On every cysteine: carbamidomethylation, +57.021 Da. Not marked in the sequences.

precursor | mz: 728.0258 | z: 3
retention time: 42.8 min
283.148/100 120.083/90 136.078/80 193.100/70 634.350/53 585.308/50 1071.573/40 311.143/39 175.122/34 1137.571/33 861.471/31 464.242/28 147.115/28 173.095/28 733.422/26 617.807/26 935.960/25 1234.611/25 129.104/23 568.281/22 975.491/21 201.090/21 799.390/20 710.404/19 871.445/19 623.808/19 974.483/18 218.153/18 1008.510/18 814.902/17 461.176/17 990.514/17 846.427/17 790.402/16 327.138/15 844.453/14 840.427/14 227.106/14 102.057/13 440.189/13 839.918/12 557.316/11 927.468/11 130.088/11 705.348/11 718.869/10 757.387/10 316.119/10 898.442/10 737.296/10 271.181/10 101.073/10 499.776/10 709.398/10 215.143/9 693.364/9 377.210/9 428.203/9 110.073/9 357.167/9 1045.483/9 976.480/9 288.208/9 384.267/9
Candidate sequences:
1) KNDNIPSEM[Oxidation]FEQVGISTEK (0.99)
Formula: C92H148N24O35S | Calculated mass: 2181.0260 Da | Precursor mass error: +13.6 ppm | Bonds covered: 10 of 18 | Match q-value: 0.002 | Protein: ABC transporter permease (oppC, A0A1D2KNP5) | Residues: 5-23 | Order not fixed by the main ion series: K1-I5, P6-E8, G14-I15, T17-E18
Identified fragments:
ion	m/z
y1	147.115
y3	377.210
y4	464.242
y6	634.350
y7	733.422
y8	861.471
y9	990.514
y14^2	799.390
b5	585.308
b8	898.442
b9	1045.483
y1-H2O	129.104
y1-NH3	130.088
y8-NH3	844.453
b5-NH3	568.281
a5	557.316
internal PSEM[Oxidation]	461.176
internal PSEM[Oxidation]FE	737.296
Imm-Q	101.073
Imm-E	102.057
Imm-F	120.083

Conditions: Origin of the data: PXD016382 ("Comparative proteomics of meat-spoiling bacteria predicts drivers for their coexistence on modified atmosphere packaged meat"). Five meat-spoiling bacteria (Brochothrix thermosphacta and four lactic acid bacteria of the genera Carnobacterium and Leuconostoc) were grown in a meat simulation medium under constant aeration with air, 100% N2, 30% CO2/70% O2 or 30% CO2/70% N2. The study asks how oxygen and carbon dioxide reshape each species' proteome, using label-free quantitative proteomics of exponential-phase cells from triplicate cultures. Sample details: material: bacterial cells; medium: meat simulation medium; time: exponential growth phase. Digestion of the proteins employed trypsin. Acquisition: HCD on Q Exactive HF-X.